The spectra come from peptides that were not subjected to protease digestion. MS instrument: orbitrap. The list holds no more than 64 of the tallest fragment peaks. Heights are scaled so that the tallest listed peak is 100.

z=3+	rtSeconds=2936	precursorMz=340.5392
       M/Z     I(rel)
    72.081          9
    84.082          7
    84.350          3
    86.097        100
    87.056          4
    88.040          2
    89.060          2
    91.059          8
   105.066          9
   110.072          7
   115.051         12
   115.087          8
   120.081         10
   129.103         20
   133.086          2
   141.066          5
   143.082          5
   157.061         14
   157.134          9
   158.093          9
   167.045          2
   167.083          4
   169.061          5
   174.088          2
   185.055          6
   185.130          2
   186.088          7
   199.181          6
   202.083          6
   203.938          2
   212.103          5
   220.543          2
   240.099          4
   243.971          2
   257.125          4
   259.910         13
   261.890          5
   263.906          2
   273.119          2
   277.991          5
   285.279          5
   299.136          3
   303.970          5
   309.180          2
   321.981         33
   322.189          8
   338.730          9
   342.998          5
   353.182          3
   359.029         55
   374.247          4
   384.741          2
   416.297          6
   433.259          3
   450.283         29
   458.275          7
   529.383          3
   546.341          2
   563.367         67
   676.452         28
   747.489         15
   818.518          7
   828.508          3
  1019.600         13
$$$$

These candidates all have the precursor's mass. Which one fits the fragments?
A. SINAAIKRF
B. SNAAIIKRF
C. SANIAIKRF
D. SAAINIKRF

Which one? B, SNAAIIKRF. Ion matches (b and y): 3 for A, 10 for B, 6 for C and 3 for D.

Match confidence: firm
Peak identities:
| m/z | ion |
|---|---|
| 84.082 | immonium K-NH3 |
| 86.097 | immonium L/I |
| 87.056 | immonium N |
| 115.087 | internal AA-CO |
| 120.081 | immonium F |
| 143.082 | internal AA |
| 157.134 | internal AI-CO |
| 158.093 | internal NA-CO |
| 174.088 | a2 |
| 185.055 | b2-NH3 |
| 185.130 | internal AI |
| 186.088 | internal NA |
| 202.083 | b2 |
| 257.125 | internal NAA |
| 273.119 | b3 |
| 322.189 | y2 |
| 338.730 | y5^2 |
| 374.247 | y6^2 |
| 433.259 | y3-NH3 |
| 450.283 | y3 |
| 458.275 | y8-NH3^2 |
| 546.341 | y4-NH3 |
| 563.367 | y4 |
| 676.452 | y5 |
| 747.489 | y6 |
| 818.518 | y7 |
| 1019.600 | parent |